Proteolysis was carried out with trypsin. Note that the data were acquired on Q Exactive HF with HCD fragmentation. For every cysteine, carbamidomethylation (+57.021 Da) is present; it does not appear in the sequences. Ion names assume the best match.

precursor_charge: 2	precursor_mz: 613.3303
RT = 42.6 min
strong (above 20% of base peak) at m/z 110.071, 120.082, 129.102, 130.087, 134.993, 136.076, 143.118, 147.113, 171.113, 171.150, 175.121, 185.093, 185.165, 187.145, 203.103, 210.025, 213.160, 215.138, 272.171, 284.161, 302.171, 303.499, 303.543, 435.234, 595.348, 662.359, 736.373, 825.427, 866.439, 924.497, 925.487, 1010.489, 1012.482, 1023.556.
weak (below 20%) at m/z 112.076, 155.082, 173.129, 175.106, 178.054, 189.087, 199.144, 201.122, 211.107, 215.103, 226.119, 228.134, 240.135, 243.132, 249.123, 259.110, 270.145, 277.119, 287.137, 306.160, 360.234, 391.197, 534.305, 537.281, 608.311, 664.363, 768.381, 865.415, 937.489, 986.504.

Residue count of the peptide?
Length: 10 residues.

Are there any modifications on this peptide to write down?
No.

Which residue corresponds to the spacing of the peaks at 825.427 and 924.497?
Observed difference: 99.070. Matching residue: valine (V). Residue mass: 99.068.

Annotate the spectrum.
* 136.076 = Y immonium
* 175.106 = a2
* 175.121 = y1
* 185.093 = b2-H2O
* 203.103 = b2
* 272.171 = y2
* 284.161 = b3-H2O
* 302.171 = b3
* 391.197 = internal VYQ
* 435.234 = y3
* 534.305 = y4
* 662.359 = y5
* 825.427 = y6
* 924.497 = y7
* 1023.556 = y8

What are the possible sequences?
TTVVYQVYPR
ID confidence: probable

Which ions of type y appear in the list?
y1, y2, y3, y4, y5, y6, y7 and y8.

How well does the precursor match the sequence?
That is an error of -3.4 ppm, since the calculated m/z is 613.3324.

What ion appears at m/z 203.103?
The peak at m/z 203.103 comes from b2, that is, the first 2 residues (TT), charge 1+.